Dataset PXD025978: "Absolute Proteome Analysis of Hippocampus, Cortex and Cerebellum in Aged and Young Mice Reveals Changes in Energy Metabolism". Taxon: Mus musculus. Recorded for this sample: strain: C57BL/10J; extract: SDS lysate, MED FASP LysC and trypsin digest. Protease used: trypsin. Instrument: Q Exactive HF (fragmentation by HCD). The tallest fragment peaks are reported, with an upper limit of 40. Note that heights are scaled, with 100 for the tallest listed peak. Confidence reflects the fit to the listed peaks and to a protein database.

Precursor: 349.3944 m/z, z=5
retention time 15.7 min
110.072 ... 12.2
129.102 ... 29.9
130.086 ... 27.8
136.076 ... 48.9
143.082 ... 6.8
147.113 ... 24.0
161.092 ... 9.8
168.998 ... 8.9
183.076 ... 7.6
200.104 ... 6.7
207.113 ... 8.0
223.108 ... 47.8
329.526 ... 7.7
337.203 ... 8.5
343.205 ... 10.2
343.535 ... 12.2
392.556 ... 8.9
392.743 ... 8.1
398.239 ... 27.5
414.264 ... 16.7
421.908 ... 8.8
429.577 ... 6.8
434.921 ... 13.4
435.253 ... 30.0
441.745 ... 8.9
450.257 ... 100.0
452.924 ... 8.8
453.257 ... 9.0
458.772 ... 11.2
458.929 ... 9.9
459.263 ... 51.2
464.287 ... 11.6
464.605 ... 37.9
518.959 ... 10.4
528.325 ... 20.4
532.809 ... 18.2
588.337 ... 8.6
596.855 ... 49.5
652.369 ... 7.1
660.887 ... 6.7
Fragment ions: 110.072 immonium H, 129.102 y1-18, 130.086 y1-17, 136.076 immonium Y, 147.113 y1, 161.092 a2, 398.239 y9^3, 464.605 y11^3, 518.959 y12^3, 528.325 y8^2, 588.337 y9-17^2, 596.855 y9^2, 652.369 y10-17^2, 660.887 y10^2
Best hit: TSYAQHQQVRQIRK, probability 99%
Modifications: none; Molecular formula: C74H123N27O22; Mass error: +1.2 ppm; Bond coverage: 6 of 13; Precursor neutral mass: 1741.936 Da; Order taken from the database: T1-S2, Q7-R13